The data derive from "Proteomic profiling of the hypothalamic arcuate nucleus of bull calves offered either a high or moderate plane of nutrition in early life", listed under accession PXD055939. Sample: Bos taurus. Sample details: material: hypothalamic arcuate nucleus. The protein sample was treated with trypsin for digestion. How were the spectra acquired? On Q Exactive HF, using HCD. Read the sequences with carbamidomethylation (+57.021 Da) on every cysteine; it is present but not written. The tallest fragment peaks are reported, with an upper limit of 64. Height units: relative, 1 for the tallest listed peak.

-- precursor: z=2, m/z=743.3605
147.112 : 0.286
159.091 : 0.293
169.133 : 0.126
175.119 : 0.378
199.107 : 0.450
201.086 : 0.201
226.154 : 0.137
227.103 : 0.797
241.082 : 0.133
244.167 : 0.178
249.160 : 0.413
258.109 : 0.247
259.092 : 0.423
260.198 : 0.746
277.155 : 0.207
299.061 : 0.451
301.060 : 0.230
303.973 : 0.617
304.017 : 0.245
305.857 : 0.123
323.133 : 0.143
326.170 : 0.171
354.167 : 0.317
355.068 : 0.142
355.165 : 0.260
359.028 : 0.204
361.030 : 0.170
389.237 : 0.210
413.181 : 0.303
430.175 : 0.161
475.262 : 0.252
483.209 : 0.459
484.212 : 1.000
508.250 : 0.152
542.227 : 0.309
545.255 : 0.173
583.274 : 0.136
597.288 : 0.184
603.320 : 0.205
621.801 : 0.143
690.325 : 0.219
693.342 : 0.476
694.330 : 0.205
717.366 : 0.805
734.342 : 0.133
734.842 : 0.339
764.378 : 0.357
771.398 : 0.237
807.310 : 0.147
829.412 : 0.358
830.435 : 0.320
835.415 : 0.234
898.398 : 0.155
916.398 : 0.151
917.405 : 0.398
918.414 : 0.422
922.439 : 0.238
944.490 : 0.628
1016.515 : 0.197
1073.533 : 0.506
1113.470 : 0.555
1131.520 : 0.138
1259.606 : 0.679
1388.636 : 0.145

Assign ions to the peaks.
159.091	imm W
175.119	y1
199.107	a2
227.103	b2
413.181	b3
430.175	internal WEN
475.262	y4
542.227	b4
603.320	y5
621.801	y10-NH3++
717.366	y6
734.342	precursor-H2O++
734.842	precursor-NH3++
830.435	y7
944.490	y8
1073.533	y9
1259.606	y10
1388.636	y11

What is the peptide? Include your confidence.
{"PEWENLNQSNVR": 0.99}

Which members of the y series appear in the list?
y1, y4, y5, y6, y7, y8, y9, y10 and y11.